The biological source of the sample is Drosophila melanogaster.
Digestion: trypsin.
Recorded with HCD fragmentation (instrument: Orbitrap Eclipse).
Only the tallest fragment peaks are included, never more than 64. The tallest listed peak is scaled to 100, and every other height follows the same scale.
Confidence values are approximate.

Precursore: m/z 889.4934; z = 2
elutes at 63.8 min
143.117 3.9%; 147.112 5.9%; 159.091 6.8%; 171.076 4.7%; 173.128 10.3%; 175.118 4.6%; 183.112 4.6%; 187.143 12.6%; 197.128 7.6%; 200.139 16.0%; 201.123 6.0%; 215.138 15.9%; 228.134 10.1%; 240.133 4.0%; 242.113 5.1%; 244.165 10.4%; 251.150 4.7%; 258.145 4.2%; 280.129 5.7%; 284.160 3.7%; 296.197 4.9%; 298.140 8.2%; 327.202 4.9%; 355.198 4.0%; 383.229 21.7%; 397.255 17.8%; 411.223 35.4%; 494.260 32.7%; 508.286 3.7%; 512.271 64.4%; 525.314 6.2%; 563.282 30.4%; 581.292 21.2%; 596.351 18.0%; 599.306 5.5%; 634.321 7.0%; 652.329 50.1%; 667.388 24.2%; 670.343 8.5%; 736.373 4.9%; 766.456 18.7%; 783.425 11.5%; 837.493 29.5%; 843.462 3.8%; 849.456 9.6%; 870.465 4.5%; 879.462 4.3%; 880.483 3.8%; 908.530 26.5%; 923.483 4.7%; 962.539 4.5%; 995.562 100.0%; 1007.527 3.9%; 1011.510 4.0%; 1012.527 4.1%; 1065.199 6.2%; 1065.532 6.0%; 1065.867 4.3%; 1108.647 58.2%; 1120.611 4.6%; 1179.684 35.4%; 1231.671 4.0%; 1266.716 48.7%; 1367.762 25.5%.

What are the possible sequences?
1. (pyro)-QSVLTSAISAAVAAQHLK | 0.99

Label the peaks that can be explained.
y(1) at 147.112, a(2) at 171.076, internal-IS-CO at 173.128, internal-IS-H2O at 183.112, internal-LT-CO at 187.143, internal-LT-H2O at 197.128, internal-IS at 201.123, internal-LT at 215.138, internal-HL at 251.150, b(3)-H2O at 280.129, b(3) at 298.140, a(4) at 383.229, y(3) at 397.255, b(4) at 411.223, b(5)-H2O at 494.260, y(4)-NH3 at 508.286, b(5) at 512.271, y(4) at 525.314, b(6)-H2O at 581.292, y(5) at 596.351, b(6) at 599.306, b(7)-H2O at 652.329, y(6) at 667.388, b(7) at 670.343, y(7) at 766.456, b(8) at 783.425, y(8) at 837.493, p-H2O^2 at 880.483, y(9) at 908.530, b(10)-H2O at 923.483, y(10) at 995.562, b(11) at 1012.527, y(11) at 1108.647, y(12) at 1179.684, y(13) at 1266.716, y(14) at 1367.762

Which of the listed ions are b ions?
b3, b4, b5, b6, b7, b8 and b11.